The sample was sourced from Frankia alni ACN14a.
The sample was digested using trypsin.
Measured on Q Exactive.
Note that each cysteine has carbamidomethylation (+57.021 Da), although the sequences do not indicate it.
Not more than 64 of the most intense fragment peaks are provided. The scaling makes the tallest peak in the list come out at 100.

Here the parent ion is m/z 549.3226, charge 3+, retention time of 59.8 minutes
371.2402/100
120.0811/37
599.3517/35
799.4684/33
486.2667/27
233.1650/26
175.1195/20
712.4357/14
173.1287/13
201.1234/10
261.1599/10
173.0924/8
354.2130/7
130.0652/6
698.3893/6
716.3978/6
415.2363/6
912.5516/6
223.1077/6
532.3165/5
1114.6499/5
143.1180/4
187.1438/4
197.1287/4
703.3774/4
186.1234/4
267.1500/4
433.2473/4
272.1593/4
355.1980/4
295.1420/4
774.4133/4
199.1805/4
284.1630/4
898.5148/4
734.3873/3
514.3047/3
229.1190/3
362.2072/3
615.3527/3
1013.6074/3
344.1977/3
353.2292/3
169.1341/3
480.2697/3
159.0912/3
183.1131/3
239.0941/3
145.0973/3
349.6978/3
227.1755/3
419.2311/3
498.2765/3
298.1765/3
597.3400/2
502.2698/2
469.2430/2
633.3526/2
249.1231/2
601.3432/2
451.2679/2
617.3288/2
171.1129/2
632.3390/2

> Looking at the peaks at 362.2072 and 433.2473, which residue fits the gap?
The spacing comes out at 71.0401. That corresponds to alanine (A), residue mass 71.0371.

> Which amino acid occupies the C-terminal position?
Arginine, i.e. R.

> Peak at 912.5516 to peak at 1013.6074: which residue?
gap=101.0558; residue=threonine (T); residue mass=101.0477

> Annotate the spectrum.
- y1, 175.1195
- y3, 371.2402
- y3^2, 186.1234
- y4, 486.2667
- y5, 599.3517
- y6, 712.4357
- y7, 799.4684
- y8, 912.5516
- y9, 1013.6074
- y10, 1114.6499
- b2, 261.1599
- b3, 362.2072
- b4, 433.2473
- b5, 532.3165
- y3-H2O, 353.2292
- y3-NH3, 354.2130
- y4-NH3, 469.2430
- b3-H2O, 344.1977
- b4-H2O, 415.2363
- b5-H2O, 514.3047
- b6-H2O, 615.3527
- b7-H2O, 716.3978
- a2, 233.1650
- int AV-CO, 143.1180
- int TA-CO, 145.0973
- int PV-CO, 169.1341
- int AV, 171.1129
- int TA, 173.0924
- int VT-CO, 173.1287
- int VT-H2O, 183.1131
- int PV, 197.1287
- int LL-CO, 199.1805
- int VT, 201.1234
- int LL, 227.1755
- int LD, 229.1190
- int FT, 249.1231
- int TAV, 272.1593
- int FTAV, 419.2311
- imm(F), 120.0811

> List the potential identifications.
LFTAVTTLSLLDPVR, 99%